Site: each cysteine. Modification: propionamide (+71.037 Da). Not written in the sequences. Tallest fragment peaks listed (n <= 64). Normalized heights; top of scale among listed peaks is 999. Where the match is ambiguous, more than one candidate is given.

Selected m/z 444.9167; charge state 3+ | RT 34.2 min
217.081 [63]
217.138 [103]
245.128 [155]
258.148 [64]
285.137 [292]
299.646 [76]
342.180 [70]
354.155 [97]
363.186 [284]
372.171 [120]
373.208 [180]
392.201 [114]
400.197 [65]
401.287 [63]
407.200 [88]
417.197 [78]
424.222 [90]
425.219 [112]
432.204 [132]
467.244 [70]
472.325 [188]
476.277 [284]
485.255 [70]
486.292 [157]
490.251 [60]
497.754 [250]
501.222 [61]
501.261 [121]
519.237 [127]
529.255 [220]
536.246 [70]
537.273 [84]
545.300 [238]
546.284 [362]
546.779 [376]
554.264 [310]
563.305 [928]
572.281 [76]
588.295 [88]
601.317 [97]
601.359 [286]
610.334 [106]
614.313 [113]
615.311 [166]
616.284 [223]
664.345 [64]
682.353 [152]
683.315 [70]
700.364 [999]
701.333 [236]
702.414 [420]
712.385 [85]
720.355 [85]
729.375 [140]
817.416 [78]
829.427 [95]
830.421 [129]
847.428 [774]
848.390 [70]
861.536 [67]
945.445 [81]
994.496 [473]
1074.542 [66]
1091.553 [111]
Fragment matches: y3 +SEK (363.186) | y4 +L (476.277) | y5 +S (563.305) | y6 +H (700.364) | y7 +F (847.428) | y7²⁺ (424.222) | y8 +F (994.496) | y8²⁺ (497.754) | y9 +P (1091.553) | y9²⁺ (546.284) | y10²⁺ +K (610.334) | y2-H2O (258.148) | y5-H2O (545.300) | y6-H2O (682.353) | y7-H2O (829.427) | y7-NH3 (830.421) | y9-NH3 (1074.542) | y9-H2O²⁺ (537.273) | y10-H2O²⁺ (601.317) | internal SE (217.081) | internal PF (245.128) | internal FH (285.137) | internal FHS-H2O (354.155) | internal FHS (372.171) | internal PFF (392.201) | internal SLSE (417.197) | internal HSLS (425.219) | internal FFH (432.204) | internal FHSL (485.255) | internal FFHS (519.237) | internal PFFH (529.255) | internal PFFHSL (729.375)
Shortlist:
1) IKPFFHSLSEK (secure, 99%)
Chemical formula: C64H97N15O16; Error: +3.4 ppm; Bonds covered: 8 of 10; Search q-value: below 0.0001; From protein: Thioredoxin (TXN, P10599); Location: 38-48; Protein's organism: Homo sapiens; Cleavage: one end was not made by the enzyme; Order taken from the database: S9-K11

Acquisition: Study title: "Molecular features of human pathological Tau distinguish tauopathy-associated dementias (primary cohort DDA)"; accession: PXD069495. Derived from Homo sapiens. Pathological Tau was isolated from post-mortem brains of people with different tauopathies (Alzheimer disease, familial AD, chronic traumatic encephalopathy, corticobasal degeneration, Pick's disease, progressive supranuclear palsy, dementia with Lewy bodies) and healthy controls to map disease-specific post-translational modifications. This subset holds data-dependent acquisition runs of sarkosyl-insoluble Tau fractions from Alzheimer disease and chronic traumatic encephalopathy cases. Conditions of this sample: material: cerebral cortex; clinical group: chronic traumatic encephalopathy; extract: sarkosyl-insoluble fraction. Proteolysis was carried out with trypsin. Spectrometer: timsTOF Pro.